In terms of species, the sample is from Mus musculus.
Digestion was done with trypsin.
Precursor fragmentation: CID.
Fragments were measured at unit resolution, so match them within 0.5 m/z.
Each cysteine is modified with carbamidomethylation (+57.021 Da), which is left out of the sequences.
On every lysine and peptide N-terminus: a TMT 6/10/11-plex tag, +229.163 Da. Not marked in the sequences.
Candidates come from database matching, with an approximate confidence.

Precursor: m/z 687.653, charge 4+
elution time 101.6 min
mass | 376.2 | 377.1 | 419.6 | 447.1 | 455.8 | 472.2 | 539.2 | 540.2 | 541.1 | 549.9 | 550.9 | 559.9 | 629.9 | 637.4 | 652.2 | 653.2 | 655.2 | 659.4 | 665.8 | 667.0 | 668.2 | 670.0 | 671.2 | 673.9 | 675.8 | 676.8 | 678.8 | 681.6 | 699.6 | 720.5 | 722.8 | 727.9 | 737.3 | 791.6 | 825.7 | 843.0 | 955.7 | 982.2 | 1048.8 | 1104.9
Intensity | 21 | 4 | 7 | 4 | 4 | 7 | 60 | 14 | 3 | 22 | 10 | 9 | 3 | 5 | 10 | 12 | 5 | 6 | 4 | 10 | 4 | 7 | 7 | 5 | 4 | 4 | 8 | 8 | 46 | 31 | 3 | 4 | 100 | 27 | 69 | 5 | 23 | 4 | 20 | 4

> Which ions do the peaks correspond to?
376.2,y1 +K
539.2,y2 +Y
652.2,y3 +L
419.6,y4(2+) +W
549.9,y6(2+) +PY
720.5,b9(2+)
825.7,b11(2+) +PI
955.7,b13(2+) +PY
1048.8,b14(2+) +W
1104.9,b15(2+) +L
377.1,y1 iso1
540.2,y2 iso1

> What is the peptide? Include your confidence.
NLPLGWDGKPIPYWLYK
ID confidence: 0.99

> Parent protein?
Splicing factor 3A subunit 3 (Sf3a3, Q9D554), residues 382 to 398.